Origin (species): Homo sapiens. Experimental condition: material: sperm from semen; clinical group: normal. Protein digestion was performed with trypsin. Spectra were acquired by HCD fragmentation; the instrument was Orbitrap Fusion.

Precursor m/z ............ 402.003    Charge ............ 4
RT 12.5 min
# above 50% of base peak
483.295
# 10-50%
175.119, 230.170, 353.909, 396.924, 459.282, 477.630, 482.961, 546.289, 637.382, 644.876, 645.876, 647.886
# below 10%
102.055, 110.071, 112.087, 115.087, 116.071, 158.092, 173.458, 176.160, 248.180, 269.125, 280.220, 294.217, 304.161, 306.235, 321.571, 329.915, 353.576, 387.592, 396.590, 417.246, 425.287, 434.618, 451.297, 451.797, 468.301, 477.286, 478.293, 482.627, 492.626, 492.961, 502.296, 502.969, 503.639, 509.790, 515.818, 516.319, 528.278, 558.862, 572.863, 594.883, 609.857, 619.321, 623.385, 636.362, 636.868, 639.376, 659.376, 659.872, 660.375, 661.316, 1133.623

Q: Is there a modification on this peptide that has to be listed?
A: Yes, it is modified: a TMT 6/10/11-plex tag on the N-terminus, a TMT 6/10/11-plex tag on K1 and a TMT 6/10/11-plex tag on K2.

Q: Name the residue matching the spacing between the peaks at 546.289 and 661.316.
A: It works out to 115.027, which fits aspartate (D) (residue mass 115.027).

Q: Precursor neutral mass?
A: It is 1603.983 Da, since (m/z − 1.00728) × 4 gives that value.

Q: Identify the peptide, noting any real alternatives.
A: {"(tmt)-K(tmt)K(tmt)DELER": "99%"}

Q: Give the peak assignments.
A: {"imm(E)": 102.055, "imm(R-NH3)": 112.087, "y1-NH3+": 158.092, "y1+": 175.119, "cleaved tag": 230.170, "b1++": 294.217, "y2+": 304.161, "b3+++": 353.909, "b4+++": 396.924, "y3+": 417.246, "b5+++": 434.618, "b6+++": 477.630, "y6++": 509.790, "y4-H2O+": 528.278, "y4+": 546.289, "b4++": 594.883, "y5+": 661.316}

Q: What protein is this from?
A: Small ribosomal subunit protein uS7 (RPS5, P46782), residues 192 to 198.

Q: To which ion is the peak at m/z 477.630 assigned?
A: The m/z 477.630 peak is b6+++, meaning the first 6 residues (KKDELE), charge 3+.

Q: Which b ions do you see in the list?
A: b1, b3, b4, b5 and b6.

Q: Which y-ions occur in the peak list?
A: y1, y2, y3, y4, y5 and y6.